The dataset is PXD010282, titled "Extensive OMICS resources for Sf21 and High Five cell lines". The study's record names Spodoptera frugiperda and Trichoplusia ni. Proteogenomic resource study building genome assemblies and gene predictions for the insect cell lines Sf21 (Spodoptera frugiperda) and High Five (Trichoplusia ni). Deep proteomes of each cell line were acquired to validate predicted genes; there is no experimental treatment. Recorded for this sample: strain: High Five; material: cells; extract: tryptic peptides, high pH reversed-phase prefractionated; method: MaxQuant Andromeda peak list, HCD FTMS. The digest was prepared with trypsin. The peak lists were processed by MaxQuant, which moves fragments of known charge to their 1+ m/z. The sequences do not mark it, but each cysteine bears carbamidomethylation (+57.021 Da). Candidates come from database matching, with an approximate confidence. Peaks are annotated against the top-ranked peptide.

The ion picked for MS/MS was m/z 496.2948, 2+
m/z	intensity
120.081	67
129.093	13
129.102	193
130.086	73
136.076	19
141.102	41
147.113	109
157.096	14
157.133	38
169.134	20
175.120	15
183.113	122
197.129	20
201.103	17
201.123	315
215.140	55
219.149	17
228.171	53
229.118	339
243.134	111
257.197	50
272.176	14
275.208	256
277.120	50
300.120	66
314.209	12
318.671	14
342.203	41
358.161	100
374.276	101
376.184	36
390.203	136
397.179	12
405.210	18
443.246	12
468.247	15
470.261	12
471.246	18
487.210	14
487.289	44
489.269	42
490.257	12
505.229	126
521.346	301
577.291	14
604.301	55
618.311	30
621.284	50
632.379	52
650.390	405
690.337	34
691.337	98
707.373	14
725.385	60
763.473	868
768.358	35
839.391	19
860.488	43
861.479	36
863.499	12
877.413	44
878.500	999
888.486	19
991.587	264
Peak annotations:
* 147.113 = y1
* 275.208 = y2
* 374.276 = y3
* 521.346 = y4
* 650.390 = y5
* 763.473 = y6
* 878.500 = y7
* 229.118 = b2
* 342.203 = b3
* 471.246 = b4
* 618.311 = b5
* 129.102 = y1-H2O
* 130.086 = y1-NH3
* 257.197 = y2-H2O
* 632.379 = y5-H2O
* 860.488 = y7-H2O
* 861.479 = y7-NH3
* 201.123 = a2
* 314.209 = a3
* 487.289 = precursor-H2O 2+
* 991.587 = precursor
* 215.140 = int(LE-CO)
* 228.171 = int(VK)
* 243.134 = int(LE)
* 277.120 = int(EF)
* 358.161 = int(DLE)
* 390.203 = int(LEF)
* 489.269 = int(LEFV)
* 505.229 = int(DLEF)
* 120.081 = F immonium
Proposed peptide: LDLEFVKK (high, 99%)
Precursor mass error: +0.1 ppm; Matched intensity: 84%; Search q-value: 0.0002; From protein: UDP-glucose:glycoprotein glucosyltransferase (LOC113492729, A0A7E5VCZ8); Location: 586-593